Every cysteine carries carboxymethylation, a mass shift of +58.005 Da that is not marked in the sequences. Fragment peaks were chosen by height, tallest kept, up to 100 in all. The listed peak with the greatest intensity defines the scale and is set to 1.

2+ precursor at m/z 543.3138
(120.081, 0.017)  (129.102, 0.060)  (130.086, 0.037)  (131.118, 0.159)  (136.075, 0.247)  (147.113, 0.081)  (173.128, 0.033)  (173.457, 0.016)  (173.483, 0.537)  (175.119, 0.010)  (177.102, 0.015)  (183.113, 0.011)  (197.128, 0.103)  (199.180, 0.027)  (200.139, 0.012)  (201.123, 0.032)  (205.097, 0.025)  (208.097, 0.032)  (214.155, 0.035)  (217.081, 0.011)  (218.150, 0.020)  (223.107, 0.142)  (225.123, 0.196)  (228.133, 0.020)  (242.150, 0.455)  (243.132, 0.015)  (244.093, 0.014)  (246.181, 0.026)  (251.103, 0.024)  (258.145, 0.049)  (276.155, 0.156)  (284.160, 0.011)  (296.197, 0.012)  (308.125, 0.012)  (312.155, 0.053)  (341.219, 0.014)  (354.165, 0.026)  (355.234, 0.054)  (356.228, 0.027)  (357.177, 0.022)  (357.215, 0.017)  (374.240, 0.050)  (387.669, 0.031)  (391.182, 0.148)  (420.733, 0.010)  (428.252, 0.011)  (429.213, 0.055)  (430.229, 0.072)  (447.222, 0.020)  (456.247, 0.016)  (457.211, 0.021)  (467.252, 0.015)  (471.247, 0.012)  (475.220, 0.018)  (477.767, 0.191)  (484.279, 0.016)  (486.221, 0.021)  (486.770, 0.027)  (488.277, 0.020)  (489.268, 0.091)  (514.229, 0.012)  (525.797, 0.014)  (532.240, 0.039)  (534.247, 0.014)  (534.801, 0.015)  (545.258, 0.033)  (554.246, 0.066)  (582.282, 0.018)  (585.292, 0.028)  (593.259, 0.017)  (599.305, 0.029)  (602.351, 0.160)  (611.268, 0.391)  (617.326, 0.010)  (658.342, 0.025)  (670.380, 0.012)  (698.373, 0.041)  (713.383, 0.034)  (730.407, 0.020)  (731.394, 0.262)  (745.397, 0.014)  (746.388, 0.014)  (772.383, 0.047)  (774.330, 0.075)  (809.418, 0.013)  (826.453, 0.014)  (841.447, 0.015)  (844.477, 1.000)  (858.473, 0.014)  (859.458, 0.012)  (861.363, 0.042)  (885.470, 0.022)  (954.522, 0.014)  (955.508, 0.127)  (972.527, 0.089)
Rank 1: LQDELLLNK
Certainty: 0.99
Bonds covered: 7 of 8 | Observed mass: 1084.613 Da
Annotation:
  147.11 y1
  374.24 y3
  844.48 y7
  972.53 y8
  486.77 y8 2+
  242.15 b2
  357.18 b3
  486.22 b4
  599.31 b5
  129.10 y1-H2O
  130.09 y1-NH3
  357.22 y3-NH3
  356.23 y6-H2O 2+
  954.52 y8-H2O
  955.51 y8-NH3
  477.77 y8-H2O 2+
  225.12 b2-NH3
  582.28 b5-NH3
  214.16 a2
  534.80 precursor-NH3 2+
  341.22 internal-LLN
  471.25 internal-DELL
Apparently also in the isolation window: LSLNIDPDAK, 2+, precursor 543.30. Ions: b2 201.12, y2 218.15, b4 428.25, y4 430.23, y5 545.26, y6 658.34, y7 772.38, y8 885.47

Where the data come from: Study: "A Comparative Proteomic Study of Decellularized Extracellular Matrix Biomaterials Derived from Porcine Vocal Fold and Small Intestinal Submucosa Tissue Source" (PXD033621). This one is from Sus scrofa. Recorded for this sample: material: vocal fold; treatment: decellularized. The protease here was trypsin. The experiment used Orbitrap Fusion as its mass spectrometer.